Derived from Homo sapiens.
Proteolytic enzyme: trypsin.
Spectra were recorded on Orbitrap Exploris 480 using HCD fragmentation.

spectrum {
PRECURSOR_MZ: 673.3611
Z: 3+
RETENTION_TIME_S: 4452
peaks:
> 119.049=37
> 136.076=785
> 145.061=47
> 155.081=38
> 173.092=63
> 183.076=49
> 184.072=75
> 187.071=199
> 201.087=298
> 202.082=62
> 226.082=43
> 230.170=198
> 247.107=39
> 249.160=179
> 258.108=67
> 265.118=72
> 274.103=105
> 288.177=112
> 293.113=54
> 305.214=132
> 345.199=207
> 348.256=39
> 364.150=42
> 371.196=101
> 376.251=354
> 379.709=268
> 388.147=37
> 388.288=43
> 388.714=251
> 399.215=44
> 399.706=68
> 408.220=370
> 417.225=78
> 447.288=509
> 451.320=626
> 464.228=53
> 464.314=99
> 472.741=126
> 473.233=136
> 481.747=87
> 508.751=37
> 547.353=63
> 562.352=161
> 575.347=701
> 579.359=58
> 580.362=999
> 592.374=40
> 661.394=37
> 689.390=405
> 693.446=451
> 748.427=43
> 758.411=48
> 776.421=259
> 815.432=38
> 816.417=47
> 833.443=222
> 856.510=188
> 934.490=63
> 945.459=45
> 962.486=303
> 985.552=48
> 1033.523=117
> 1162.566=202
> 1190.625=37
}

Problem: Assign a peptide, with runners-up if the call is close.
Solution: [TMTpro]-AAQNSGEAEYIEK[TMTpro] (confident)

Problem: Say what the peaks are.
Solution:
136.08 → imm. Y
145.06 → int SG
173.09 → int EA-CO
183.08 → int EA-H2O
184.07 → int NS-H2O
187.07 → int GE
201.09 → int EA
202.08 → int NS
258.11 → int GEA
265.12 → int EY-CO
274.10 → int SGE
293.11 → int EY
305.21 → tag ion
348.26 → a1
364.15 → int AEY
376.25 → b1
388.15 → int NSGE
447.29 → b2
451.32 → y1
547.35 → a3
562.35 → y2-H2O
575.35 → b3
580.36 → y2
661.39 → a4
689.39 → b4
693.45 → y3
748.43 → a5
758.41 → b5-H2O
776.42 → b5
815.43 → b6-H2O
816.42 → b6-NH3
833.44 → b6
856.51 → y4
934.49 → a7
945.46 → b7-NH3
962.49 → b7
985.55 → y5
1033.52 → b8
1162.57 → b9